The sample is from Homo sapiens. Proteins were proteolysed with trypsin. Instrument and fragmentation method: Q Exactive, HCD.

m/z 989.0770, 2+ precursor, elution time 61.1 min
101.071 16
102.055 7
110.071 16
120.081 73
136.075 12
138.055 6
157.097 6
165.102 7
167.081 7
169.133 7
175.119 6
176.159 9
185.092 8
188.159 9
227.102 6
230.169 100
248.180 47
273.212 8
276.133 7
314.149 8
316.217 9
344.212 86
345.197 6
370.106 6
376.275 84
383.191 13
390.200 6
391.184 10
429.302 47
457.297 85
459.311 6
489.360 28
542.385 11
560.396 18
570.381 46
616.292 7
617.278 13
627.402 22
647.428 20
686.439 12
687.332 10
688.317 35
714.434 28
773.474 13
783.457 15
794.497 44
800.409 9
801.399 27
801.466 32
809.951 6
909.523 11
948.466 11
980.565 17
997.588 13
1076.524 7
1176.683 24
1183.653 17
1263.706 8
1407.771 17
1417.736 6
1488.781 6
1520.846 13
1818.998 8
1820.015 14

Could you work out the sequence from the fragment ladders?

For precursor m/z 989.0770 and charge 2+: neutral mass 1976.139 Da.

The y-ion series, read from the C-terminus, with a start of 19.018 (water plus a proton):
y1 376.275: +357.257 = K(+229.16)
y2 489.360: +113.085 = L/I
y3 560.396: +71.036 = A
y4 647.428: +87.032 = S
y5 794.497: +147.069 = F
y6 909.523: +115.026 = D
y7 980.565: +71.042 = A
y9 1176.683: +196.118 = a gap consistent with P + V
y10 1263.706: +87.023 = S
y12 1407.771: +144.065 = a gap consistent with G + S
y13 1520.846: +113.075 = L/I
Intact peptide (MH+) less the final y ion: 456.30 = a gap consistent with A + R, or L/I + N, or Q + V, after taking off the terminal +229.16

b series read N-terminus first; origin at a proton (1.007):
b1 344.212: +343.205 = N with the terminal +229.16
b2 457.297: +113.085 = L/I
b3 570.381: +113.084 = L/I
b4 627.402: +57.021 = G
b5 714.434: +87.032 = S
b6 801.466: +87.032 = S
b8 997.588: +196.122 = a gap consistent with P + V
b ion 1183.653: +186.065 = a gap consistent with W, or A + D, or E + G
b ion 1488.781: +305.128 = a gap, left open
The last b ion falls 470.36 short of MH+ minus water, which corresponds to a gap consistent with K(+229.16) + L/I

That gives (tmt)-NLLGSS[gap 196.122]ADFSALK(tmt); these steps do not settle the rest. L is written for L/I.

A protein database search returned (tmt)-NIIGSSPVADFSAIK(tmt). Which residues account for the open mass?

196.122 = PV (calculated 196.121)
Total: 1976.135 Da calculated, 1976.139 Da from the precursor.

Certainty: 99%
Fragment assignments: immonium F at 120.08, internal-SP-CO at 157.10, internal-SP-H2O at 167.08, internal-SP at 185.09, whole tag at 230.17, a1 at 316.22, b1 at 344.21, y1 at 376.28, internal-PVAD at 383.19, a2 at 429.30, b2 at 457.30, y2 at 489.36, a3 at 542.39, y3 at 560.40, b3 at 570.38, b4 at 627.40, y4 at 647.43, a5 at 686.44, b5 at 714.43, a6 at 773.47, b6-H2O at 783.46, y5 at 794.50, b6 at 801.47, y6 at 909.52, y7 at 980.57, b8 at 997.59, y9 at 1176.68, b10 at 1183.65, y10 at 1263.71, y12 at 1407.77, b13 at 1488.78, y13 at 1520.85